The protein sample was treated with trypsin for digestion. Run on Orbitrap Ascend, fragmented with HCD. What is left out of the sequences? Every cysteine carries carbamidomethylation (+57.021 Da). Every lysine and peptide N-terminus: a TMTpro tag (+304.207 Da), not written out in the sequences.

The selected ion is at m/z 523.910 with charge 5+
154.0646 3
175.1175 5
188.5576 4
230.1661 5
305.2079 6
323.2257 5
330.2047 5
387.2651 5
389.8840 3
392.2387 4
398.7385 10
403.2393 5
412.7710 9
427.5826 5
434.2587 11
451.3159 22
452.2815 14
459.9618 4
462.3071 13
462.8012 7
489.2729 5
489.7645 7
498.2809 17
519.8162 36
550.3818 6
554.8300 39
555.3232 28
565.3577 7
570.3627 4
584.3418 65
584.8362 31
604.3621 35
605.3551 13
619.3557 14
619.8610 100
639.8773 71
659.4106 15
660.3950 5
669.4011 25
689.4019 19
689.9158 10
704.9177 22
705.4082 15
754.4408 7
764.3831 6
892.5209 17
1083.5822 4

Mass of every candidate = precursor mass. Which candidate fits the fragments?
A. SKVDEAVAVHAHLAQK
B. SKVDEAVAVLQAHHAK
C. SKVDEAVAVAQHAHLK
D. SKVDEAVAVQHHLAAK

B - SKVDEAVAVLQAHHAK. Counting the matched b and y ions gives 14 for A, 18 for B, 14 for C and 14 for D.

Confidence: 99%
Peak labels: 619.8610 [b6++], 639.8773 [y9++], 584.3418 [b5++], 554.8300 [y7++], 519.8162 [b4++], 604.3621 [y8++], 669.4011 [b7++], 451.3159 [y1], 704.9177 [b8++], 689.4019 [y10++], 498.2809 [y6++], 659.4106 [y3], 462.3071 [b3++], 434.2587 [y5++], 398.7385 [y4++], 412.7710 [b2++], 489.7645 [y6-NH3++], 754.4408 [b9++], 403.2393 [y8+++], 660.3950 [b7-H2O++], 330.2047 [y3++], 392.2387 [b1]